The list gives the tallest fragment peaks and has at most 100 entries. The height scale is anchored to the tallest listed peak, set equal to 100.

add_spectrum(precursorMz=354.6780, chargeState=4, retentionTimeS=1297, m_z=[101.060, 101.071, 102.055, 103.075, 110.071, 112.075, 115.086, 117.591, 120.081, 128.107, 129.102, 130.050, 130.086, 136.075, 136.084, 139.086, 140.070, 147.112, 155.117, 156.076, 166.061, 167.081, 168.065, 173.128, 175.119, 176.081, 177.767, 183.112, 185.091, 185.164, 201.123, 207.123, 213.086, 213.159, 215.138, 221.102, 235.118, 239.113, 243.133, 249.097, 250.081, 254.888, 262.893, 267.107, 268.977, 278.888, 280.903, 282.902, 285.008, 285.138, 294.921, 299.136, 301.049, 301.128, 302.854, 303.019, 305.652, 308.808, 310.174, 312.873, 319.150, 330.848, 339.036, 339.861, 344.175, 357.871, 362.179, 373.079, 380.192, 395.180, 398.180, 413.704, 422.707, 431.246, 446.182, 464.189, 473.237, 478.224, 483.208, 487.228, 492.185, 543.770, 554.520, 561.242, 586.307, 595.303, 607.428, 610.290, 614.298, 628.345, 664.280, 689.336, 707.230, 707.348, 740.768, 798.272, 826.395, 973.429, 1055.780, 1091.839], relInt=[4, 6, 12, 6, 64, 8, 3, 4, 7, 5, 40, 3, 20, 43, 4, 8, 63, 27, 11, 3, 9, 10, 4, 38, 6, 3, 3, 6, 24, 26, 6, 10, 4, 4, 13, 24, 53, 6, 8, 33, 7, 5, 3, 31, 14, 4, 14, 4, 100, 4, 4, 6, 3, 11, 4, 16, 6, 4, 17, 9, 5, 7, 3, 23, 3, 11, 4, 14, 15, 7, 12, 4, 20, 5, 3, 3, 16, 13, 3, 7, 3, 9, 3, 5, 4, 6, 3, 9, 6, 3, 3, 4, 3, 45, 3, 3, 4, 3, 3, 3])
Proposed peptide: ETVIEHPHYYK 99%
PTMs: none; Monoisotopic mass: 1414.6881 Da; Error: -3.7 ppm; Explained intensity: 33%; Backbone bonds with an ion: 8 of 10; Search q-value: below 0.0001; From protein: ABC transporter, ATP-binding protein NrtD (NITMOv2_1273, A0A0K2G9Q5); Order not fixed by the main ion series: E1-V3
Fragment ions:
y1 +K: 147.112
y2 +Y: 310.174
y3 +Y: 473.237
y4 +H: 610.290
y4²⁺: 305.652
y5 +P: 707.348
y6²⁺ +H: 422.707
y7²⁺ +E: 487.228
y8²⁺ +I: 543.770
y1-H2O: 129.102
y1-NH3: 130.086
y7-H2O²⁺: 478.224
b2-H2O: 213.086
a1: 102.055
IEH-H2O internal: 362.179
IEH internal: 380.192
PHY internal: 398.180
HYY internal: 464.189
PHYY internal: 561.242
imm. H: 110.071
imm. Y: 136.075

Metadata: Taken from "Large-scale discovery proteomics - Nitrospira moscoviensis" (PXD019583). The sample is from Nitrospira moscoviensis. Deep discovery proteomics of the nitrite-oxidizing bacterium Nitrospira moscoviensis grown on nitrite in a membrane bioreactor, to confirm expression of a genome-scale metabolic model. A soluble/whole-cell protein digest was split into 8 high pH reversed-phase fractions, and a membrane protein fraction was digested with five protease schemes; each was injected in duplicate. Recorded for this sample: run type: fraction series; strain: M-1; genome: NZ_CP011801.1; material: cells; medium: NOB mineral salts medium with nitrite; setting: membrane bioreactor, steady state; extract: soluble protein fraction, high pH reversed-phase fractionated; fraction: high pH fraction 8. Proteolysis was carried out with trypsin. Instrument of acquisition: Q Exactive.